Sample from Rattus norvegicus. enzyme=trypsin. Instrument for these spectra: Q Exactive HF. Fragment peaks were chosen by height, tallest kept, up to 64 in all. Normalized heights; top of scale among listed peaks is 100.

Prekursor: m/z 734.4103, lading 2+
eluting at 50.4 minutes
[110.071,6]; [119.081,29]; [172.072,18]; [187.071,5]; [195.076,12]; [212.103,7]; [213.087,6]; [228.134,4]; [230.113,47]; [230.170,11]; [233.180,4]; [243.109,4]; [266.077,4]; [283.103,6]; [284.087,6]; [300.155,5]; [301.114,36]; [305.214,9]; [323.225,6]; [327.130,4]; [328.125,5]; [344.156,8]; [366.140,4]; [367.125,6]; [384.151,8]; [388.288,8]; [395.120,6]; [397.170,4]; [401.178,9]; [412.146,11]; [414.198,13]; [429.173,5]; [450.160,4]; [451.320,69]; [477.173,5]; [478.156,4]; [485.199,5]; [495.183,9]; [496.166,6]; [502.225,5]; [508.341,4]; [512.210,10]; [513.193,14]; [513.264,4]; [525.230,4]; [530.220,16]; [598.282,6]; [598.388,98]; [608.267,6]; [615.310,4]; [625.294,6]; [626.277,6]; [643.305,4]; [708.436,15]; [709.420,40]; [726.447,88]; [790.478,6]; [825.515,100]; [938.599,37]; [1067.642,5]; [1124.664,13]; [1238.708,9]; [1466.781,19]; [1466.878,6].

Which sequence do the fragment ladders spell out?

For precursor m/z 734.4103 and charge 2+: neutral mass 1466.806 Da.

Start at 19.018 (water plus a proton) and follow the y series from the C-terminus:
y1 451.320: +432.302 = K(+304.21)
y2 598.388: +147.068 = F
y3 726.447: +128.059 = Q
y4 825.515: +99.068 = V
y5 938.599: +113.084 = L/I
y6 1067.642: +129.043 = E
y7 1124.664: +57.022 = G
y8 1238.708: +114.044 = N
End of the y ladder to MH+: 229.11 = a gap consistent with Q + T

b ladder, read from the N-terminal end, beginning with a proton (1.007):
b2 230.113: +229.106 = a gap consistent with Q + T
b3 344.156: +114.043 = N
b4 401.178: +57.022 = G
b5 530.220: +129.042 = E
b6 643.305: +113.085 = L/I

Putting the steps together: (229.106 Da)NGELVQFK(+304.21). This is not a full sequence. L = Leu or Ile.

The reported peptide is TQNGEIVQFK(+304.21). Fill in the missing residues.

- TQ: calculated 229.106, observed 229.106
The peptide's calculated mass is 1466.805 Da.

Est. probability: 99%
Assigned peaks:
172.07 → NG internal
187.07 → GE internal
212.10 → b2-H2O
213.09 → b2-NH3
228.13 → VQ internal
230.11 → b2
243.11 → QN internal
283.10 → NGE-H2O internal
300.16 → GEI internal
301.11 → NGE internal
305.21 → whole tag
327.13 → b3-NH3
344.16 → b3
384.15 → b4-NH3
401.18 → b4
414.20 → NGEI internal
429.17 → QNGE internal
451.32 → y1
502.23 → a5
512.21 → b5-H2O
513.19 → b5-NH3
530.22 → b5
598.39 → y2
615.31 → a6
625.29 → b6-H2O
626.28 → b6-NH3
643.31 → b6
708.44 → y3-H2O
709.42 → y3-NH3
726.45 → y3
825.52 → y4
938.60 → y5
1067.64 → y6
1124.66 → y7
1238.71 → y8